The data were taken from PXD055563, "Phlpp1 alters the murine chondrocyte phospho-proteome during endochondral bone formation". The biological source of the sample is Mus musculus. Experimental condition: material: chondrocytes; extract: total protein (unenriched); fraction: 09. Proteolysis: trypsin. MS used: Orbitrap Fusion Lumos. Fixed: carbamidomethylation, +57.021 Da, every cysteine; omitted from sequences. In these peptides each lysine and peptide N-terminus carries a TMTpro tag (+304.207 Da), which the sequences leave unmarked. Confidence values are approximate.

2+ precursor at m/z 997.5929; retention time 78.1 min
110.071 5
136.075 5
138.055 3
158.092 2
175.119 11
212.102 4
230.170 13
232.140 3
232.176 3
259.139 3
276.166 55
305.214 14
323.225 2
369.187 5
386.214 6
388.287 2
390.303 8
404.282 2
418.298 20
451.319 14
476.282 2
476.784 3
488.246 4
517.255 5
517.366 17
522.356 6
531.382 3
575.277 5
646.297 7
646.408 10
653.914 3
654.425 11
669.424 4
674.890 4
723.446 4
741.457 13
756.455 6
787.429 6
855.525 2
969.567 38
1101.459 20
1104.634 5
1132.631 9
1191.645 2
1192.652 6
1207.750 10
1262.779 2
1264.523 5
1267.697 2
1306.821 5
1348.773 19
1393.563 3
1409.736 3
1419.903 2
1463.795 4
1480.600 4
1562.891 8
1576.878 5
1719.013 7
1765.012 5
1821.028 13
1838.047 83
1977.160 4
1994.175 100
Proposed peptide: LIDKEVISPDTR
Reliability: 0.99
PTMs: only the fixed ones
Chemical formula: C76[13C]14H154N18[15N]4O27
Calculated monoisotopic mass: 1993.1705 Da
Precursor mass error: +0.4 ppm
Bond coverage: 9 of 11
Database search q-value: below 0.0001
From protein: NADH-cytochrome b5 reductase 3 (Cyb5r3, Q9DCN2)
Organism: Mus musculus
Measured neutral mass: 1993.171 Da
Order not shown by the fragments: K4-E5, P9-D10
Fragment matches:
158.092,y1-17
175.119,y1
259.139,y2-17
276.166,y2
305.214,whole tag
390.303,a1
418.298,b1
488.246,y4
531.382,b2
575.277,y5
646.408,b3
653.914,b6^2
674.890,y9^2
787.429,y7
1207.750,b5
1306.821,b6
1348.773,y9
1419.903,b7
1463.795,y10
1576.878,y11
1719.013,b10
1994.175,precursor